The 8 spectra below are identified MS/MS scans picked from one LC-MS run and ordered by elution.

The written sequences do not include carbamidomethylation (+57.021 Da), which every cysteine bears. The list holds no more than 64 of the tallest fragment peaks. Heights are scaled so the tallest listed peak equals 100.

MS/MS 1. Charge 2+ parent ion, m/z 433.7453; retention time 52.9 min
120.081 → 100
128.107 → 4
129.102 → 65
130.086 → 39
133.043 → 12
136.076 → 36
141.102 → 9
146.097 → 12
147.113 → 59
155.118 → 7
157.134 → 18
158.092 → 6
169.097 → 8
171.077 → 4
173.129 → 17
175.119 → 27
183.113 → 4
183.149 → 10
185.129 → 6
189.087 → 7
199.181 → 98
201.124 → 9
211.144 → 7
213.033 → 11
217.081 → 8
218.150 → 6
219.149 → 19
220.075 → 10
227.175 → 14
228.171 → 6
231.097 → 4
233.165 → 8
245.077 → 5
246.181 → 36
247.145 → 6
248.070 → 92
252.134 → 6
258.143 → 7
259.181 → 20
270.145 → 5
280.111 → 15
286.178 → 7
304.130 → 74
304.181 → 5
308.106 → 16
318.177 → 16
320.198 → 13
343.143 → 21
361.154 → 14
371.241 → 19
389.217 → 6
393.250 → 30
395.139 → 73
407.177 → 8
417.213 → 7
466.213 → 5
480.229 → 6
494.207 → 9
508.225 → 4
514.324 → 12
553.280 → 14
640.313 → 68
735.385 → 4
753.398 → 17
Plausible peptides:
1) LLSCFVK [98%]
Mods: only the fixed ones | Chemical formula: C40H67N9O10S | Precursor error: +3.3 ppm
Ions assigned:
120.081 → 100 imm(F)
128.107 → 4 unknown
129.102 → 65 y1-H2O
130.086 → 39 y1-NH3
133.043 → 12 imm(C(cam))
136.076 → 36 unknown
141.102 → 9 unknown
146.097 → 12 unknown
147.113 → 59 y1
155.118 → 7 unknown
157.134 → 18 unknown
158.092 → 6 unknown
169.097 → 8 unknown
171.077 → 4 unknown
173.129 → 17 unknown
175.119 → 27 unknown
183.113 → 4 unknown
183.149 → 10 unknown
185.129 → 6 unknown
189.087 → 7 unknown
199.181 → 98 a2
201.124 → 9 unknown
211.144 → 7 unknown
213.033 → 11 unknown
217.081 → 8 unknown
218.150 → 6 unknown
219.149 → 19 unknown
220.075 → 10 unknown
227.175 → 14 b2
228.171 → 6 y2-H2O
231.097 → 4 unknown
233.165 → 8 unknown
245.077 → 5 unknown
246.181 → 36 y2
247.145 → 6 unknown
248.070 → 92 unknown
252.134 → 6 unknown
258.143 → 7 unknown
259.181 → 20 unknown
270.145 → 5 unknown
280.111 → 15 unknown
286.178 → 7 unknown
304.130 → 74 unknown
304.181 → 5 unknown
308.106 → 16 unknown
318.177 → 16 unknown
320.198 → 13 unknown
343.143 → 21 internal LSC-H2O
361.154 → 14 internal LSC
371.241 → 19 unknown
389.217 → 6 unknown
393.250 → 30 y3
395.139 → 73 internal SCF
407.177 → 8 internal CFV
417.213 → 7 unknown
466.213 → 5 unknown
480.229 → 6 unknown
494.207 → 9 internal SCFV
508.225 → 4 internal LSCF
514.324 → 12 unknown
553.280 → 14 y4
640.313 → 68 y5
735.385 → 4 y6-H2O
753.398 → 17 y6

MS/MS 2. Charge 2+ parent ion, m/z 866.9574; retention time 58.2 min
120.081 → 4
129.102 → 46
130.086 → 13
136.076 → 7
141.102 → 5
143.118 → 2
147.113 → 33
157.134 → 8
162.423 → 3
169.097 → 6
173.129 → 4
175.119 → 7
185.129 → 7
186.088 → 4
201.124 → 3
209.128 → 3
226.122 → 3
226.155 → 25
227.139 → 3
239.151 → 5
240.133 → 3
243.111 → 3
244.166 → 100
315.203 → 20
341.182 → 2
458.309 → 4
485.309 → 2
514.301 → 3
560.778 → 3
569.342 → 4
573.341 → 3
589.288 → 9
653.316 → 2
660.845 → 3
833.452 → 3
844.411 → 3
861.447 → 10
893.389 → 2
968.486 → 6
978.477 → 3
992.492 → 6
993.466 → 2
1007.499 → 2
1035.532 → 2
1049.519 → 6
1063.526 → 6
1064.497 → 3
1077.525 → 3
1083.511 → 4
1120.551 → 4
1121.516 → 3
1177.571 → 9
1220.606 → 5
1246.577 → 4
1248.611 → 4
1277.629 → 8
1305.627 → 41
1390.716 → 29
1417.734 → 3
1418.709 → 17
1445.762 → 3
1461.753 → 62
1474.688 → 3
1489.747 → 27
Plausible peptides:
1) AIIDRYEMAGGAGLAPK [99%]
Mods: none | Chemical formula: C76H125N21O23S | Precursor error: +1.4 ppm
Ions assigned:
120.081 → 4 unknown
129.102 → 46 y1-H2O
130.086 → 13 y1-NH3
136.076 → 7 imm(Y)
141.102 → 5 internal AP-CO
143.118 → 2 unknown
147.113 → 33 y1
157.134 → 8 a2
162.423 → 3 unknown
169.097 → 6 internal AP
173.129 → 4 unknown
175.119 → 7 unknown
185.129 → 7 b2
186.088 → 4 internal AGG
201.124 → 3 unknown
209.128 → 3 unknown
226.122 → 3 unknown
226.155 → 25 y2-H2O
227.139 → 3 y2-NH3
239.151 → 5 unknown
240.133 → 3 unknown
243.111 → 3 internal GGAG
244.166 → 100 y2
315.203 → 20 y3
341.182 → 2 unknown
458.309 → 4 unknown
485.309 → 2 y5
514.301 → 3 unknown
560.778 → 3 b10^2
569.342 → 4 b5
573.341 → 3 unknown
589.288 → 9 b11^2
653.316 → 2 b13^2
660.845 → 3 y13^2
833.452 → 3 a7
844.411 → 3 unknown
861.447 → 10 b7
893.389 → 2 unknown
968.486 → 6 unknown
978.477 → 3 unknown
992.492 → 6 b8
993.466 → 2 unknown
1007.499 → 2 unknown
1035.532 → 2 a9
1049.519 → 6 unknown
1063.526 → 6 b9
1064.497 → 3 unknown
1077.525 → 3 unknown
1083.511 → 4 unknown
1120.551 → 4 b10
1121.516 → 3 unknown
1177.571 → 9 b11
1220.606 → 5 a12
1246.577 → 4 unknown
1248.611 → 4 b12
1277.629 → 8 a13
1305.627 → 41 b13
1390.716 → 29 a14
1417.734 → 3 unknown
1418.709 → 17 b14
1445.762 → 3 unknown
1461.753 → 62 a15
1474.688 → 3 unknown
1489.747 → 27 b15
Looks chimeric with: MKDLYDYQYPIER, 2+, precursor 867.41. Ions: 175.119 y1 | 514.301 y4 | 968.486 y7 | 1083.511 y8 | 1246.577 y9 | 1474.688 y11

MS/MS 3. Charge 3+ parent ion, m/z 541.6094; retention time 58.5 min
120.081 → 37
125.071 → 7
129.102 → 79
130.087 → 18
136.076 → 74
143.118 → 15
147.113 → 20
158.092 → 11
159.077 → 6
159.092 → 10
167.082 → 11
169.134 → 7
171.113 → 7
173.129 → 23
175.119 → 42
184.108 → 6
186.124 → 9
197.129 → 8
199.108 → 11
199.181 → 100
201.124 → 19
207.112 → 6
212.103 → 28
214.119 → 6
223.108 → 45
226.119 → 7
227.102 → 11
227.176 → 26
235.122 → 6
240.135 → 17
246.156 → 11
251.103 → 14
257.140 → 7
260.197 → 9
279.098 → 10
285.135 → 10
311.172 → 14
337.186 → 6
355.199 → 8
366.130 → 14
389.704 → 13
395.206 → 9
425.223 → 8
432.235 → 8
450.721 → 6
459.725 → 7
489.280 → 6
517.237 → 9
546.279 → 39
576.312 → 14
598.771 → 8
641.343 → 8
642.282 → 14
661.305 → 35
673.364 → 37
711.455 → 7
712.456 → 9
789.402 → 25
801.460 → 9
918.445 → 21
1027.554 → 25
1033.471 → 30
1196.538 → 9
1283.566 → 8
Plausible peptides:
1) LILSYDEKDNWAR [99%]
Mods: none | Chemical formula: C73H111N19O23 | Precursor error: -2.2 ppm
Ions assigned:
120.081 → 37 unknown
125.071 → 7 unknown
129.102 → 79 unknown
130.087 → 18 unknown
136.076 → 74 imm(Y)
143.118 → 15 unknown
147.113 → 20 unknown
158.092 → 11 y1-NH3
159.077 → 6 unknown
159.092 → 10 imm(W)
167.082 → 11 unknown
169.134 → 7 unknown
171.113 → 7 unknown
173.129 → 23 internal LS-CO
175.119 → 42 y1
184.108 → 6 unknown
186.124 → 9 unknown
197.129 → 8 unknown
199.108 → 11 unknown
199.181 → 100 a2
201.124 → 19 internal LS
207.112 → 6 unknown
212.103 → 28 unknown
214.119 → 6 unknown
223.108 → 45 internal SY-CO
226.119 → 7 unknown
227.102 → 11 unknown
227.176 → 26 b2
235.122 → 6 unknown
240.135 → 17 unknown
246.156 → 11 y2
251.103 → 14 internal SY
257.140 → 7 unknown
260.197 → 9 unknown
279.098 → 10 internal YD
285.135 → 10 unknown
311.172 → 14 unknown
337.186 → 6 unknown
355.199 → 8 unknown
366.130 → 14 internal SYD
389.704 → 13 unknown
395.206 → 9 y6^2
425.223 → 8 unknown
432.235 → 8 y3
450.721 → 6 y7-H2O^2
459.725 → 7 y7^2
489.280 → 6 unknown
517.237 → 9 y8^2
546.279 → 39 y4
576.312 → 14 unknown
598.771 → 8 y9^2
641.343 → 8 unknown
642.282 → 14 y10^2
661.305 → 35 y5
673.364 → 37 unknown
711.455 → 7 unknown
712.456 → 9 unknown
789.402 → 25 y6
801.460 → 9 unknown
918.445 → 21 y7
1027.554 → 25 unknown
1033.471 → 30 y8
1196.538 → 9 y9
1283.566 → 8 y10

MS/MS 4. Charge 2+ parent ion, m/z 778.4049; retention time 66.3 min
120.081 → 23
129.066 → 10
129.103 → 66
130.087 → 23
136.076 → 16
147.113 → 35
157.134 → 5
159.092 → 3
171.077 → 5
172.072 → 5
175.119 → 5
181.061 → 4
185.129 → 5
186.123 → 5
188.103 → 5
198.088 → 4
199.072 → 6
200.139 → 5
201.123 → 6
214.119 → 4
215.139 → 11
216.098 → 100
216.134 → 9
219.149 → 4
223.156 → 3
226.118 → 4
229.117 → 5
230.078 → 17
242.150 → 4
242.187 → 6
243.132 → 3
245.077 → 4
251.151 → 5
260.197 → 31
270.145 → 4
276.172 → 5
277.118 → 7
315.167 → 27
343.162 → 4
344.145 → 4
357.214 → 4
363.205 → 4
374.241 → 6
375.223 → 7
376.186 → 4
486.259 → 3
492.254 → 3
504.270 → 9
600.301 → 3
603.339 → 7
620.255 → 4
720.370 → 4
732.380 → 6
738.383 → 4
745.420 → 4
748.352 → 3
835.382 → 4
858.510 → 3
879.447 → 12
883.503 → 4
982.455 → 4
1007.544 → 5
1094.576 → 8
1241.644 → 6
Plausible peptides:
1) TNVFSKFEVEDLK [99%]
Mods: none | Chemical formula: C71H110N16O23 | Precursor error: +1.5 ppm
Ions assigned:
120.081 → 23 imm(F)
129.066 → 10 unknown
129.103 → 66 y1-H2O
130.087 → 23 y1-NH3
136.076 → 16 unknown
147.113 → 35 y1
157.134 → 5 unknown
159.092 → 3 unknown
171.077 → 5 unknown
172.072 → 5 unknown
175.119 → 5 unknown
181.061 → 4 unknown
185.129 → 5 unknown
186.123 → 5 internal NV-CO
188.103 → 5 a2
198.088 → 4 b2-H2O
199.072 → 6 b2-NH3
200.139 → 5 unknown
201.123 → 6 internal EV-CO
214.119 → 4 internal NV
215.139 → 11 unknown
216.098 → 100 b2
216.134 → 9 internal SK
219.149 → 4 unknown
223.156 → 3 unknown
226.118 → 4 unknown
229.117 → 5 internal EV
230.078 → 17 unknown
242.150 → 4 unknown
242.187 → 6 y2-H2O
243.132 → 3 unknown
245.077 → 4 internal ED
251.151 → 5 unknown
260.197 → 31 y2
270.145 → 4 unknown
276.172 → 5 internal KF
277.118 → 7 internal FE
315.167 → 27 b3
343.162 → 4 unknown
344.145 → 4 internal VED
357.214 → 4 y3-H2O
363.205 → 4 internal FSK
374.241 → 6 unknown
375.223 → 7 y3
376.186 → 4 internal FEV
486.259 → 3 y4-H2O
492.254 → 3 unknown
504.270 → 9 y4
600.301 → 3 unknown
603.339 → 7 y5
620.255 → 4 unknown
720.370 → 4 unknown
732.380 → 6 y6
738.383 → 4 unknown
745.420 → 4 unknown
748.352 → 3 unknown
835.382 → 4 unknown
858.510 → 3 unknown
879.447 → 12 y7
883.503 → 4 unknown
982.455 → 4 unknown
1007.544 → 5 y8
1094.576 → 8 y9
1241.644 → 6 y10

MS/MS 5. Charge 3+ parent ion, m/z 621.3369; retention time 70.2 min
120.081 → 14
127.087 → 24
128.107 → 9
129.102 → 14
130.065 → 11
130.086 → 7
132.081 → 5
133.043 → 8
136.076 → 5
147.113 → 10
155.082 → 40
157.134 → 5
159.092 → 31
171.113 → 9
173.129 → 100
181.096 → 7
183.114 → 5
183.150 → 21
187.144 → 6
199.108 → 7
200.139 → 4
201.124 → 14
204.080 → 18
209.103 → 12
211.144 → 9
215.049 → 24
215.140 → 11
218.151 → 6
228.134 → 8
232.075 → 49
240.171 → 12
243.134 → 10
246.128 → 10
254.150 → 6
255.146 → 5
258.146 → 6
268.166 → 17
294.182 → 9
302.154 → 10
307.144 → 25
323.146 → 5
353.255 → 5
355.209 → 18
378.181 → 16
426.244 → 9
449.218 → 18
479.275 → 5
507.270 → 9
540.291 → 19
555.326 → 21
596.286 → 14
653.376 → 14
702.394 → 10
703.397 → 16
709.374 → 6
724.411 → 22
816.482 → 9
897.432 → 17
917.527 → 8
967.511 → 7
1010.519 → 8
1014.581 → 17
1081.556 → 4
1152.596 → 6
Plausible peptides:
1) SIGPILEANGWAINAHAK [99%]
Mods: none | Chemical formula: C84H132N24O24 | Precursor error: +2.3 ppm
Ions assigned:
120.081 → 14 unknown
127.087 → 24 unknown
128.107 → 9 unknown
129.102 → 14 y1-H2O
130.065 → 11 unknown
130.086 → 7 y1-NH3
132.081 → 5 unknown
133.043 → 8 unknown
136.076 → 5 unknown
147.113 → 10 y1
155.082 → 40 unknown
157.134 → 5 unknown
159.092 → 31 imm(W)
171.113 → 9 unknown
173.129 → 100 a2
181.096 → 7 unknown
183.114 → 5 b2-H2O
183.150 → 21 unknown
187.144 → 6 unknown
199.108 → 7 unknown
200.139 → 4 y2-H2O
201.124 → 14 b2
204.080 → 18 unknown
209.103 → 12 unknown
211.144 → 9 unknown
215.049 → 24 unknown
215.140 → 11 unknown
218.151 → 6 y2
228.134 → 8 unknown
232.075 → 49 unknown
240.171 → 12 unknown
243.134 → 10 unknown
246.128 → 10 unknown
254.150 → 6 unknown
255.146 → 5 unknown
258.146 → 6 b3
268.166 → 17 internal IGP
294.182 → 9 unknown
302.154 → 10 unknown
307.144 → 25 unknown
323.146 → 5 internal NAH
353.255 → 5 unknown
355.209 → 18 y3
378.181 → 16 unknown
426.244 → 9 y4
449.218 → 18 unknown
479.275 → 5 unknown
507.270 → 9 unknown
540.291 → 19 y5
555.326 → 21 unknown
596.286 → 14 unknown
653.376 → 14 y6
702.394 → 10 unknown
703.397 → 16 unknown
709.374 → 6 unknown
724.411 → 22 y7
816.482 → 9 unknown
897.432 → 17 unknown
917.527 → 8 unknown
967.511 → 7 y9
1010.519 → 8 unknown
1014.581 → 17 unknown
1081.556 → 4 y10
1152.596 → 6 y11

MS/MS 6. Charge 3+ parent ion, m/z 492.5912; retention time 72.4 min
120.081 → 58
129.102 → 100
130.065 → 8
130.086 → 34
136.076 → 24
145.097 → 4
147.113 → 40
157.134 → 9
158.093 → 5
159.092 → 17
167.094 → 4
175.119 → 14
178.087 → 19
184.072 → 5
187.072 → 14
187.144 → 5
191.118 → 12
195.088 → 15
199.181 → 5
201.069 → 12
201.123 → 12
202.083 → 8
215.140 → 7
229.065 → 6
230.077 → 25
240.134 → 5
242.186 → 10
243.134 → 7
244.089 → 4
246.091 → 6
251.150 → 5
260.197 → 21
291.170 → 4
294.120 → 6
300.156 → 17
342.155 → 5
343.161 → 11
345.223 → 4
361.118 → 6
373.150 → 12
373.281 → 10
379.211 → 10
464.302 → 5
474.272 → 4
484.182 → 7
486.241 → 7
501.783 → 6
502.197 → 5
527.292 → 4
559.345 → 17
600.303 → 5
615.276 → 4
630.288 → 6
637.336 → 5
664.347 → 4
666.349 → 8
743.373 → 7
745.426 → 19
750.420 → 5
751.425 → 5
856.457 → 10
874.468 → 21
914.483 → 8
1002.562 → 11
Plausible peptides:
1) MNDLKEWGELLK [99%]
Mods: none | Chemical formula: C66H106N16O20S | Precursor error: +1.9 ppm
Ions assigned:
120.081 → 58 unknown
129.102 → 100 y1-H2O
130.065 → 8 unknown
130.086 → 34 y1-NH3
136.076 → 24 unknown
145.097 → 4 unknown
147.113 → 40 y1
157.134 → 9 unknown
158.093 → 5 unknown
159.092 → 17 imm(W)
167.094 → 4 unknown
175.119 → 14 unknown
178.087 → 19 unknown
184.072 → 5 unknown
187.072 → 14 unknown
187.144 → 5 y3^2
191.118 → 12 unknown
195.088 → 15 unknown
199.181 → 5 unknown
201.069 → 12 unknown
201.123 → 12 unknown
202.083 → 8 unknown
215.140 → 7 unknown
229.065 → 6 b2-NH3
230.077 → 25 unknown
240.134 → 5 unknown
242.186 → 10 y2-H2O
243.134 → 7 unknown
244.089 → 4 unknown
246.091 → 6 b2
251.150 → 5 unknown
260.197 → 21 y2
291.170 → 4 unknown
294.120 → 6 unknown
300.156 → 17 internal GEL
342.155 → 5 unknown
343.161 → 11 internal NDL
345.223 → 4 unknown
361.118 → 6 b3
373.150 → 12 internal EWG
373.281 → 10 y3
379.211 → 10 unknown
464.302 → 5 unknown
474.272 → 4 unknown
484.182 → 7 unknown
486.241 → 7 unknown
501.783 → 6 y8^2
502.197 → 5 internal EWGE
527.292 → 4 unknown
559.345 → 17 y5
600.303 → 5 unknown
615.276 → 4 unknown
630.288 → 6 unknown
637.336 → 5 unknown
664.347 → 4 y11-NH3^2
666.349 → 8 unknown
743.373 → 7 unknown
745.426 → 19 y6
750.420 → 5 unknown
751.425 → 5 unknown
856.457 → 10 y7-H2O
874.468 → 21 y7
914.483 → 8 unknown
1002.562 → 11 y8

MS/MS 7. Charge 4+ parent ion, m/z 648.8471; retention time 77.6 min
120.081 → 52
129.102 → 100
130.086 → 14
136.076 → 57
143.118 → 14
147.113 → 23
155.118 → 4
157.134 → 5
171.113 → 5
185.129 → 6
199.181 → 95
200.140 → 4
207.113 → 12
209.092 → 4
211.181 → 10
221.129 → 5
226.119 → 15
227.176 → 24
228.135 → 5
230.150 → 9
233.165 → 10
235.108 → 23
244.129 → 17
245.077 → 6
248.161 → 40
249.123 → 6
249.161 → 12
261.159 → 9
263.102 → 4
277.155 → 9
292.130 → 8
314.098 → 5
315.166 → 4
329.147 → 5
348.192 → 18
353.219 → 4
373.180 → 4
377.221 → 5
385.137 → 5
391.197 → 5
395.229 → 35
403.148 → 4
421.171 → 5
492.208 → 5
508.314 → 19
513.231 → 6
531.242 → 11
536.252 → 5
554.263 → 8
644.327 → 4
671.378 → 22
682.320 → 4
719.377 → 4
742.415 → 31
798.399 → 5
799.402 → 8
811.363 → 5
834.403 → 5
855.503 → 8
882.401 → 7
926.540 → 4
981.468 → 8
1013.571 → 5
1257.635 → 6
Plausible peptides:
1) IIFDKYQEAVKDESAIAYLFTK [99%]
Mods: none | Chemical formula: C122H186N26O36 | Precursor error: +2.7 ppm
Ions assigned:
120.081 → 52 imm(F)
129.102 → 100 y1-H2O
130.086 → 14 y1-NH3
136.076 → 57 imm(Y)
143.118 → 14 internal AV-CO
147.113 → 23 y1
155.118 → 4 unknown
157.134 → 5 internal AI-CO
171.113 → 5 internal AV
185.129 → 6 internal AI
199.181 → 95 a2
200.140 → 4 unknown
207.113 → 12 internal AY-CO
209.092 → 4 unknown
211.181 → 10 unknown
221.129 → 5 internal FT-CO
226.119 → 15 unknown
227.176 → 24 b2
228.135 → 5 unknown
230.150 → 9 y2-H2O
233.165 → 10 internal IF-CO
235.108 → 23 internal AY
244.129 → 17 internal DK
245.077 → 6 internal DE
248.161 → 40 y2
249.123 → 6 internal FT
249.161 → 12 internal YL-CO
261.159 → 9 internal IF
263.102 → 4 internal FD
277.155 → 9 internal YL
292.130 → 8 internal YQ
314.098 → 5 unknown
315.166 → 4 unknown
329.147 → 5 internal QEA
348.192 → 18 internal IAY
353.219 → 4 unknown
373.180 → 4 unknown
377.221 → 5 y3-H2O
385.137 → 5 unknown
391.197 → 5 internal FDK
395.229 → 35 y3
403.148 → 4 internal DESA
421.171 → 5 internal YQE
492.208 → 5 internal YQEA
508.314 → 19 y4
513.231 → 6 unknown
531.242 → 11 unknown
536.252 → 5 unknown
554.263 → 8 internal FDKY
644.327 → 4 unknown
671.378 → 22 y5
682.320 → 4 unknown
719.377 → 4 unknown
742.415 → 31 y6
798.399 → 5 unknown
799.402 → 8 unknown
811.363 → 5 unknown
834.403 → 5 unknown
855.503 → 8 y7
882.401 → 7 unknown
926.540 → 4 y8
981.468 → 8 unknown
1013.571 → 5 y9
1257.635 → 6 y11

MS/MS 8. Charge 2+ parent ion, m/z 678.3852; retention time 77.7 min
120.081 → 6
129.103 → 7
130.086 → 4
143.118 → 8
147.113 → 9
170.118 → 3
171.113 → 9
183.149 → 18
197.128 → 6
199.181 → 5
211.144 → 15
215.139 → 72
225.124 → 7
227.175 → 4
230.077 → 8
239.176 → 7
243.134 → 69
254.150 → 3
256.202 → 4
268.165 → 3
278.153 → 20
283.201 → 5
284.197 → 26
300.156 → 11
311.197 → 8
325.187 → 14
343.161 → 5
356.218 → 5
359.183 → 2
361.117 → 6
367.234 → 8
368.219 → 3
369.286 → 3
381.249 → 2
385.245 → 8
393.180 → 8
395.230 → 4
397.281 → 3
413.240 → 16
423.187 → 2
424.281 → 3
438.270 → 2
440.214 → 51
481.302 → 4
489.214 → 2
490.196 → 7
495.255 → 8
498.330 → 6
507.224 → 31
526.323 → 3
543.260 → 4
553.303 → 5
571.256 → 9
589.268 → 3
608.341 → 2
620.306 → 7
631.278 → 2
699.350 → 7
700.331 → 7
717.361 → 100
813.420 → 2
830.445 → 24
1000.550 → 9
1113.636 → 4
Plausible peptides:
1) LELGIIPINDMK [99%]
Mods: none | Chemical formula: C61H106N14O18S | Precursor error: +2.1 ppm
Ions assigned:
120.081 → 6 unknown
129.103 → 7 y1-H2O
130.086 → 4 y1-NH3
143.118 → 8 internal LG-CO
147.113 → 9 y1
170.118 → 3 unknown
171.113 → 9 internal LG
183.149 → 18 internal IP-CO
197.128 → 6 unknown
199.181 → 5 internal II-CO
211.144 → 15 internal IP
215.139 → 72 a2
225.124 → 7 b2-H2O
227.175 → 4 internal II
230.077 → 8 internal ND
239.176 → 7 unknown
243.134 → 69 b2
254.150 → 3 unknown
256.202 → 4 unknown
268.165 → 3 unknown
278.153 → 20 y2
283.201 → 5 unknown
284.197 → 26 internal LGI
300.156 → 11 internal ELG
311.197 → 8 unknown
325.187 → 14 internal PIN
343.161 → 5 internal IND
356.218 → 5 b3
359.183 → 2 y6^2
361.117 → 6 internal NDM
367.234 → 8 unknown
368.219 → 3 unknown
369.286 → 3 unknown
381.249 → 2 internal GIIP
385.245 → 8 a4
393.180 → 8 y3
395.230 → 4 b4-H2O
397.281 → 3 internal LGII
413.240 → 16 b4
423.187 → 2 unknown
424.281 → 3 unknown
438.270 → 2 internal IPIN
440.214 → 51 internal PIND
481.302 → 4 unknown
489.214 → 2 y4-H2O
490.196 → 7 y4-NH3
495.255 → 8 unknown
498.330 → 6 a5
507.224 → 31 y4
526.323 → 3 b5
543.260 → 4 unknown
553.303 → 5 unknown
571.256 → 9 internal PINDM
589.268 → 3 unknown
608.341 → 2 unknown
620.306 → 7 y5
631.278 → 2 unknown
699.350 → 7 y6-H2O
700.331 → 7 y6-NH3
717.361 → 100 y6
813.420 → 2 y7-NH3
830.445 → 24 y7
1000.550 → 9 y9
1113.636 → 4 y10

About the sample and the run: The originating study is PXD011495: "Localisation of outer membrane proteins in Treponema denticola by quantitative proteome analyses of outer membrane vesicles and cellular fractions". Species sampled: Treponema denticola ATCC 35405. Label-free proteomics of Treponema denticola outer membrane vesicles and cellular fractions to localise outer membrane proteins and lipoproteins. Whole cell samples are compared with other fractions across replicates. SDS-PAGE for 6 min, in-gel trypsin digestion, Orbitrap (Q Exactive) LC-MS/MS, label-free quantification with MaxQuant. Conditions of this sample: strain: ATCC 35405. Peptides were produced with trypsin as the protease. Instrument: Q Exactive (fragmentation by HCD).